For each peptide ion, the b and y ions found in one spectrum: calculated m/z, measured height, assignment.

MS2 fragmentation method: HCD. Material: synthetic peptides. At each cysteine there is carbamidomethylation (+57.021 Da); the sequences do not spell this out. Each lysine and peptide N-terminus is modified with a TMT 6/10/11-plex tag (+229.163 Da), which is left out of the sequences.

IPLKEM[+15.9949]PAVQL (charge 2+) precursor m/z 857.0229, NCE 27
260.160 800 "y2"
343.254 9502 "b1"
359.229 300 "y3"
520.349 600 "b5^2"
527.319 1801 "y5"
553.391 400 "b3"
593.867 1600 "b6^2"
642.393 300 "b7^2"
674.354 400 "y6"
677.912 2900 "b8^2"
685.899 2200 "y10^2"
727.446 10000 "b9^2"
791.476 8501 "b10^2"
910.649 300 "b4"
1039.692 500 "b5"
1160.655 200 "y8"
1186.727 900 "b6"
1354.817 100 "b8"
1370.792 3301 "y10"
1453.885 400 "b9"

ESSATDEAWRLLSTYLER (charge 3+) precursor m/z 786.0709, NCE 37
175.119 10000 "y1"
359.213 2500 "b1"
533.277 1666 "b3"
580.309 833 "y4"
604.314 1666 "b4"
681.357 833 "y5"
681.828 1666 "b10^2"
704.391 3333 "y11^2"
768.389 2500 "y6"
768.912 5835 "y12^2"
820.389 8335 "b6"
881.473 3333 "y7"
888.952 1666 "b14^2"
949.431 2500 "b7"
970.484 833 "b15^2"
994.557 2500 "y8"
1020.468 3333 "b8"
1091.547 1666 "b17^2"

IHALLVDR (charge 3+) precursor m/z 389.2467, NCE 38
175.119 6899 "y1"
240.660 8999 "b2^2"
276.179 1400 "b3^2"
290.146 1100 "y2"
332.721 200 "b4^2"
343.254 10000 "b1"
389.214 3000 "y3"
480.313 6401 "b2"
502.298 4099 "y4"
551.350 1899 "b3"
615.382 1300 "y5"
664.434 200 "b4"
686.420 500 "y6"

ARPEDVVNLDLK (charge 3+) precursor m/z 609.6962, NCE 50
229.158 700 "b2^2"
277.684 200 "b3^2"
301.207 1600 "b1"
342.206 2900 "b4^2"
376.276 3701 "y1"
399.719 10000 "b5^2"
449.253 700 "b6^2"
457.308 1000 "b2"
489.360 3401 "y2"
498.787 400 "b7^2"
554.361 100 "b3"
555.809 500 "b8^2"
604.387 1100 "y3"
683.404 900 "b4"
717.471 200 "y4"
798.431 4399 "b5"
831.514 200 "y5"
897.499 400 "b6"
996.568 200 "b7"
1110.610 400 "b8"

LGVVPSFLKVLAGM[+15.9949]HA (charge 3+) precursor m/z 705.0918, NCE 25
227.114 8509 "y2"
343.254 1351 "b1"
374.149 946 "y3"
431.171 5402 "y4"
499.344 675 "b3"
502.208 4594 "y5"
592.855 811 "y9^2"
598.413 2297 "b4"
615.292 1621 "y6"
700.458 7427 "b9^2"
714.360 1621 "y7"
749.992 5538 "b10^2"
758.431 2701 "y12^2"
806.534 9321 "b11^2"
807.966 675 "y13^2"
842.052 10000 "b12^2"
870.563 3377 "b13^2"
886.010 1081 "y15^2"
929.566 675 "b7"
944.081 7968 "b14^2"
1071.618 540 "y8"

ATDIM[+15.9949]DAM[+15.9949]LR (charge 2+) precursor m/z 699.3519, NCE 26
175.119 3333 "y1"
301.207 3333 "b1"
506.276 10000 "y4"
517.282 10000 "b3"
881.422 3333 "y7"
892.428 10000 "b6"

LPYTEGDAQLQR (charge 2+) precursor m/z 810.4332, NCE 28
175.119 1100 "y1"
303.178 300 "y2"
343.254 10000 "b1"
416.262 200 "y3"
440.307 200 "b2"
544.320 100 "y4"
603.370 300 "b3"
615.357 3799 "y5"
639.310 600 "y11^2"
704.418 400 "b4"
730.384 100 "y6"
787.406 900 "y7"
833.461 400 "b5"
916.448 400 "y8"
1005.509 1400 "b7"
1017.496 500 "y9"
1076.546 200 "b8"
1180.559 300 "y10"
1204.605 300 "b9"
1277.612 4099 "y11"

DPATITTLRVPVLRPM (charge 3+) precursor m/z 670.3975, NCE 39
247.111 4500 "y2"
345.197 9902 "b1"
356.712 600 "y6^2"
513.287 1300 "b3"
516.296 800 "y4"
599.853 1899 "b9^2"
614.335 3501 "b4"
649.388 600 "b10^2"
698.429 400 "y12^2"
712.417 5000 "y6"
727.419 1700 "b5"
747.448 2400 "b12^2"
803.990 1801 "b13^2"
811.486 2800 "y7"
828.466 900 "b6"
832.998 10000 "y15^2"
929.514 600 "b7"

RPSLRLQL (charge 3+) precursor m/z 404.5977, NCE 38
132.102 4688 "y1"
193.639 4375 "b1^2"
260.160 938 "y2"
285.682 1250 "b3^2"
342.224 1875 "b4^2"
386.271 1250 "b1"
413.761 625 "y7^2"
420.274 1562 "b5^2"
476.816 10000 "b6^2"
529.346 3125 "y4"
642.430 938 "y5"
683.440 1250 "b4"
729.462 1562 "y6"
826.515 3750 "y7"

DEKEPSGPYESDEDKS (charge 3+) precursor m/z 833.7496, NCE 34
345.197 4749 "b1"
416.252 1313 "b3^2"
463.308 10000 "y2"
474.240 2524 "b2"
480.774 9897 "b4^2"
529.300 1616 "b5^2"
572.816 4749 "b6^2"
578.335 2323 "y3"
601.327 6362 "b7^2"
649.853 2020 "b8^2"
678.312 404 "y10^2"
707.377 4646 "y4"
731.385 4343 "b9^2"
770.354 909 "y12^2"
795.906 5859 "b10^2"
822.404 2323 "y5"
831.498 808 "b3"
839.422 1414 "b11^2"
896.936 4141 "b12^2"
909.436 5454 "y6"
960.540 3132 "b4"
1013.505 909 "y14^2"
1018.970 4443 "b14^2"
1038.479 2524 "y7"
1078.026 1616 "y15^2"
1144.625 707 "b6"
1298.595 1414 "y9"
1355.616 1616 "y10"
1442.648 707 "y11"
1539.701 1515 "y12"